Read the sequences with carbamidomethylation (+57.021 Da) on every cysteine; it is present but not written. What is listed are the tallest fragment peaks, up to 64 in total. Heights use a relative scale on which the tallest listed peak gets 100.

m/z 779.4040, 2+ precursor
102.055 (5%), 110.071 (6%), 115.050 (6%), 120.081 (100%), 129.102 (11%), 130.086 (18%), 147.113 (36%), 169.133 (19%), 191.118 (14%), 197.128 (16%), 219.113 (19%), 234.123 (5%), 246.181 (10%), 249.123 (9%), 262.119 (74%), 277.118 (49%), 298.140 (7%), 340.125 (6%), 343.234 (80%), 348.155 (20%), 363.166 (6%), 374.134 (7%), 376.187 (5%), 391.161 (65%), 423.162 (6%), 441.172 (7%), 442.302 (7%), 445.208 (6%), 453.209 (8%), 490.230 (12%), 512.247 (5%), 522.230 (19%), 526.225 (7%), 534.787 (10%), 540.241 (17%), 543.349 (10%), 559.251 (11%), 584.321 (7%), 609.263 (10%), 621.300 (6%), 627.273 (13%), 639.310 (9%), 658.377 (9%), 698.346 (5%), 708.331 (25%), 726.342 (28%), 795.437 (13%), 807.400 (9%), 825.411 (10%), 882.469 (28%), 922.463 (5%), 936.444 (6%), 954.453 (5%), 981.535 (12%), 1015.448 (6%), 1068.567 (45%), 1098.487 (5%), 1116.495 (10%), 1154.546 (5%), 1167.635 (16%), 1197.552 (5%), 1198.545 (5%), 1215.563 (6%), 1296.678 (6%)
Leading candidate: (carb)-AFEVSVSHDTVPVK
Estimated confidence: high
Chemical formula: C69H108N18O23
Calculated mass: 1556.7835 Da
Precursor mass error: +6.4 ppm
Matched intensity: 74%
Cleavages seen: 13 of 13
Order not shown by the fragments: none
Interpreted peaks: 102.06: immonium E | 110.07: immonium H | 115.05: b1 | 120.08: immonium F | 129.10: y1-H2O | 130.09: y1-NH3 | 147.11: y1 | 169.13: int VP-CO | 197.13: int VP | 234.12: a2 | 246.18: y2 | 249.12: int FE-CO | 262.12: b2 | 277.12: int FE | 340.13: int SHD | 343.23: y3 | 363.17: a3 | 376.19: int FEV | 391.16: b3 | 441.17: int SHDT | 442.30: y4 | 453.21: int HDTV | 490.23: b4 | 534.79: y10 2+ | 543.35: y5 | 559.25: b5-H2O | 584.32: y11 2+ | 658.38: y6 | 795.44: y7 | 882.47: y8 | 981.54: y9 | 1015.45: b9 | 1068.57: y10 | 1098.49: b10-H2O | 1116.50: b10 | 1167.64: y11 | 1197.55: b11-H2O | 1198.55: b11-H2O isotope | 1215.56: b11 | 1296.68: y12

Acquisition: Source species: Homo sapiens. Experimental condition: clinical group: histologically normal; time: adult; material: heart; extract: basic reversed-phase peptide fractionation; method: basic reversed-phase fractionation, LTQ Orbitrap Velos; fraction: 04. Fragmentation technique: HCD.